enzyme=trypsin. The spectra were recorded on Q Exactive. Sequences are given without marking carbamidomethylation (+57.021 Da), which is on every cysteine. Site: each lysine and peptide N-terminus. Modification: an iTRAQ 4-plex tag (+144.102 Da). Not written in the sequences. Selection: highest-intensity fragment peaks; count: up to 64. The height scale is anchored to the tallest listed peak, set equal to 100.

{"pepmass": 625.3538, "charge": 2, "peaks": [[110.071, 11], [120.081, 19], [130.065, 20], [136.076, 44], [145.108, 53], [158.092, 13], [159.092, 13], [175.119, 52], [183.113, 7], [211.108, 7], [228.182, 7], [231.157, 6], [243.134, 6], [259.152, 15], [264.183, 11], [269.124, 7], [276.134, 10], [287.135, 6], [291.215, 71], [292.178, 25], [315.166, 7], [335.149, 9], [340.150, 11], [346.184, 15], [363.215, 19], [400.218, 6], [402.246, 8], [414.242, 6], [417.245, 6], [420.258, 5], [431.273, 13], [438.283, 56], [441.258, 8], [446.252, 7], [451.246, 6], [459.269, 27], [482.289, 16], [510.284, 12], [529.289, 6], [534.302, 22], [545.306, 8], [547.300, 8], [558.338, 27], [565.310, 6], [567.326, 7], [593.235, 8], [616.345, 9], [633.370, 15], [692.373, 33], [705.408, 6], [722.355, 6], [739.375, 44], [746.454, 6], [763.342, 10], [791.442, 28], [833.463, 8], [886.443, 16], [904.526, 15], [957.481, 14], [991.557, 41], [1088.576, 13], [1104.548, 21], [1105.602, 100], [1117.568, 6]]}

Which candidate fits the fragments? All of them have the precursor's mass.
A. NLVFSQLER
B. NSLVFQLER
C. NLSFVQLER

Which one? B, NSLVFQLER. Series b and y, matched ions: 7 for A, 13 for B and 9 for C.

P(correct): 99%
Fragment assignments:
175.12,y_1
417.25,y_3
545.31,y_4
692.37,y_5
791.44,y_6
904.53,y_7
991.56,y_8
259.15,b_1
346.18,b_2
459.27,b_3
558.34,b_4
705.41,b_5
833.46,b_6
158.09,y_1-NH3
287.14,y_2-NH3
400.22,y_3-NH3
441.26,b_3-H2O
231.16,a_1
431.27,a_3
616.35,parent-H2O++
120.08,imm(F)
145.11,cleaved tag